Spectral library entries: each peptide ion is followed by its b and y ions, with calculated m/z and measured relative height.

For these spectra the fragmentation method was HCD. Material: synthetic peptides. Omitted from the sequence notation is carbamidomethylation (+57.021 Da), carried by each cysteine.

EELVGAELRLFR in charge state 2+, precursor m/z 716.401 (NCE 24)
(175.1190 0.491) y1+ / (259.0925 0.206) b2+ / (322.1874 0.064) y2+ /
(372.1765 0.216) b3+ / (435.2714 0.068) y3+ / (471.2449 0.156) b4+ /
(481.2825 0.074) y8++ / (530.8167 0.077) y9++ / (587.3588 1.000) y10++ /
(599.3035 0.052) b6+ / (651.8801 0.701) y11++ / (704.4566 0.166) y5+ /
(728.3461 0.125) b7+ / (961.5578 0.100) y8+ / (997.5313 0.069) b9+ /
(1060.6262 0.049) y9+ / (1257.6837 0.348) b11+

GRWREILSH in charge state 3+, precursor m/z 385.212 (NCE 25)
(156.0768 1.000) y1+ / (214.1299 0.023) b2+ / (243.1088 0.080) y2+ /
(278.6588 0.045) b4++ / (343.1801 0.096) b5++ / (356.1928 0.104) y3+ /
(377.7140 0.056) y6++ / (399.7221 0.059) b6++ / (456.2641 0.150) b7++ /
(469.2769 0.024) y4+ / (470.7536 0.091) y7++ / (499.7802 0.752) b8++ /
(598.3195 0.148) y5+ / (798.4370 0.026) b6+

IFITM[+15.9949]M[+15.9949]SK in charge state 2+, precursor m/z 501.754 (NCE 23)
(147.1128 0.012) y1+ / (234.1448 0.007) y2+ / (261.1598 0.624) b2+ /
(315.1353 0.002) y5++ / (371.6773 0.111) y6++ / (374.2438 0.058) b3+ /
(381.1802 0.013) y3+ / (445.2115 0.128) y7++ / (475.2915 0.013) b4+ /
(528.2156 0.054) y4+ / (622.3269 0.003) b5+ / (629.2633 0.389) y5+ /
(742.3474 1.000) y6+ / (769.3623 0.004) b6+ / (856.3943 0.004) b7+ /
(889.4158 0.223) y7+

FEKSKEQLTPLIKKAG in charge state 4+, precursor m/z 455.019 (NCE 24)
(147.0764 0.037) y2+ / (258.6788 0.090) y5++ / (275.1714 0.102) y3+ /
(277.1183 0.212) b2+ / (310.6738 0.022) b5++ / (363.7473 0.308) y7++ /
(364.5292 0.105) b9+++ / (375.1951 0.098) b6++ / (396.8802 0.034) b10+++ /
(403.2664 0.310) y4+ / (414.2711 0.098) y8++ / (439.2243 0.029) b7++ /
(470.8131 0.083) y9++ / (471.6206 0.229) y13+++ / (495.7664 0.058) b8++ /
(514.3189 1.000) y14+++ / (516.3504 0.312) y5+ / (534.8424 0.055) y10++ /
(546.2902 0.483) b9++ / (557.3331 0.384) y15+++ / (557.6662 0.309) b14+++ /
(594.8166 0.144) b10++ / (599.3637 0.034) y11++ / (620.3402 0.052) b5+ /
(629.4344 0.032) y6+ / (651.3586 0.230) b11++ / (726.4872 0.172) y7+

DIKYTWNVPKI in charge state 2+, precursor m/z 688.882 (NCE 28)
(132.1019 0.011) y1+ / (229.1183 0.056) b2+ / (260.1969 0.129) y2+ /
(357.2496 1.000) y3+ / (456.3181 0.076) y4+ / (461.2269 0.022) b7++ /
(510.7611 0.005) b8++ / (520.2766 0.169) b4+ / (570.3610 0.061) y5+ /
(574.8268 0.641) y9++ / (621.3243 0.065) b5+ / (623.3350 0.019) b10++ /
(631.3688 0.284) y10++ / (756.4403 0.127) y6+ / (807.4036 0.030) b6+ /
(857.4880 0.328) y7+ / (921.4465 0.066) b7+ / (1020.5513 0.771) y8+ /
(1117.5676 0.013) b9+ / (1148.6462 0.151) y9+

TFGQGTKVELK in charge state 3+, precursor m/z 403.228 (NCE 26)
(147.1128 0.222) y1+ / (249.1234 0.095) b2+ / (260.1969 0.192) y2+ /
(360.6874 0.082) b7++ / (387.7396 0.053) y7++ / (451.7689 0.050) y8++ /
(480.2797 1.000) y9++ / (488.3079 0.035) y4+ / (553.8138 0.463) y10++ /
(774.4720 0.122) y7+ / (948.4785 0.022) b9+

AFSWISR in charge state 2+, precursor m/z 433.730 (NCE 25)
(175.1190 0.020) y1+ / (219.1128 0.213) b2+ / (262.1510 0.068) y2+ /
(281.1608 0.021) y4++ / (306.1448 0.045) b3+ / (324.6768 0.032) y5++ /
(375.2350 0.183) y3+ / (398.2110 0.036) y6++ / (561.3143 0.217) y4+ /
(648.3464 1.000) y5+ / (795.4148 0.035) y6+

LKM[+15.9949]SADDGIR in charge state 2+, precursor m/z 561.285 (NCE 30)
(175.1190 0.071) y1+ / (242.1863 0.375) b2+ / (345.2245 0.282) y3+ /
(389.2217 0.118) b3+ / (440.6951 0.052) y8++ / (460.2514 0.175) y4+ /
(476.2537 0.009) b4+ / (504.7426 0.574) y9++ / (547.2908 0.012) b5+ /
(575.2784 0.096) y5+ / (646.3155 0.133) y6+ / (662.3178 0.047) b6+ /
(733.3475 0.544) y7+ / (777.3447 0.057) b7+ / (880.3829 1.000) y8+

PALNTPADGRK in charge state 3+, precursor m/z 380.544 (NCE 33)
(147.1128 0.562) y1+ / (169.0972 0.637) b2+ / (282.1812 0.213) b3+ /
(322.1797 0.706) y6++ / (360.2354 0.651) y3+ / (396.2242 0.430) b4+ /
(475.2623 0.662) y4+ / (497.2592 0.359) b10++ / (497.2718 0.359) b5+ /
(546.2994 0.700) y5+ / (643.3522 1.000) y6+

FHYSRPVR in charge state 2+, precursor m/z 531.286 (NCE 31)
(175.1190 0.901) y1+ / (285.1346 1.000) b2+ / (371.2401 0.195) y3+ /
(389.2219 0.051) y6++ / (444.2298 0.024) b7++ / (448.1979 0.187) b3+ /
(457.7514 0.414) y7++ / (691.3311 0.128) b5+ / (777.4366 0.253) y6+ /
(887.4523 0.320) b7+

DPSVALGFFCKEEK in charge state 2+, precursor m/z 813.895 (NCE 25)
(147.1128 0.049) y1+ / (213.0870 0.029) b2+ / (276.1554 0.083) y2+ /
(300.1190 0.092) b3+ / (399.1874 0.059) b4+ / (405.1980 0.029) y3+ /
(470.2245 0.238) b5+ / (522.7446 0.004) y8++ / (533.2930 0.023) y4+ /
(579.2866 0.012) y9++ / (583.3086 0.165) b6+ / (614.8052 0.060) y10++ /
(640.3301 0.047) b7+ / (664.3394 0.055) y11++ / (676.3212 0.007) b12++ /
(693.3236 0.041) y5+ / (707.8554 0.099) y12++ / (740.8425 0.022) b13++ /
(756.3818 1.000) y13++ / (787.3985 0.034) b8+ / (840.3920 0.067) y6+ /
(934.4669 0.016) b9+ / (987.4604 0.055) y7+ / (1044.4819 0.255) y8+ /
(1094.4976 0.006) b10+ / (1157.5659 0.118) y9+ / (1222.5925 0.005) b11+ /
(1228.6030 0.153) y10+ / (1327.6715 0.009) y11+ / (1351.6351 0.014) b12+

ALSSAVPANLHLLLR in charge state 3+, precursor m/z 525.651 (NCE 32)
(175.1190 0.049) y1+ / (185.1284 0.215) b2+ / (272.1605 0.047) b3+ /
(288.2030 0.024) y2+ / (326.2187 0.020) y5++ / (401.2871 0.040) y3+ /
(439.7822 0.049) y7++ / (475.3007 0.053) y8++ / (514.3712 0.066) y4+ /
(523.8271 1.000) y9++ / (573.3613 0.145) y10++ / (608.8799 0.012) y11++ /
(651.4301 0.142) y5+ / (695.9119 0.024) y13++ / (764.5141 0.048) y6+ /
(878.5571 0.076) y7+ / (949.5942 0.078) y8+ / (1046.6470 0.833) y9+

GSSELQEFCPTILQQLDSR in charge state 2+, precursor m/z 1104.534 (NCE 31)
(145.0608 0.005) b2+ / (175.1190 0.062) y1+ / (232.0928 0.006) b3+ /
(262.1510 0.296) y2+ / (361.1354 0.108) b4+ / (377.1779 0.116) y3+ /
(474.2195 0.114) b5+ / (490.2620 0.102) y4+ / (585.8275 0.020) y10++ /
(602.2780 0.064) b6+ / (618.3206 0.158) y5+ / (665.8428 0.017) y11++ /
(731.3206 0.109) b7+ / (746.3792 0.223) y6+ / (859.4632 0.417) y7+ /
(867.9276 0.008) y14++ / (878.3890 0.082) b8+ / (972.5472 0.083) y8+ /
(1038.4197 0.060) b9+ / (1073.5950 0.050) y9+ / (1170.6477 1.000) y10+ /
(1236.5201 0.008) b11+ / (1330.6783 0.646) y11+ / (1349.6042 0.014) b12+ /
(1477.7468 0.440) y12+ / (1590.7468 0.007) b14+ / (1606.7894 0.304) y13+ /
(1718.8054 0.016) b15+ / (1734.8479 0.115) y14+ / (1847.9320 0.016) y15+

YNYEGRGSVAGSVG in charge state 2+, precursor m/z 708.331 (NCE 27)
(175.1077 0.641) y2+ / (262.1397 0.127) y3+ / (278.1135 1.000) b2+ /
(319.1612 0.159) y4+ / (390.1983 0.163) y5+ / (441.1768 0.162) b3+ /
(464.2014 0.065) b8++ / (513.7356 0.094) b9++ / (549.2542 0.141) b10++ /
(570.2195 0.023) b4+ / (577.7649 0.197) b11++ / (621.2809 0.427) b12++ /
(670.8151 0.082) b13++ / (783.3420 0.173) b6+ / (840.3635 0.044) b7+ /
(846.4428 0.298) y10+ / (927.3955 0.167) b8+ / (975.4854 0.341) y11+ /
(1026.4640 0.582) b9+ / (1097.5011 0.663) b10+ / (1138.5487 0.658) y12+ /
(1154.5225 0.419) b11+ / (1241.5546 0.989) b12+ / (1252.5917 0.121) y13+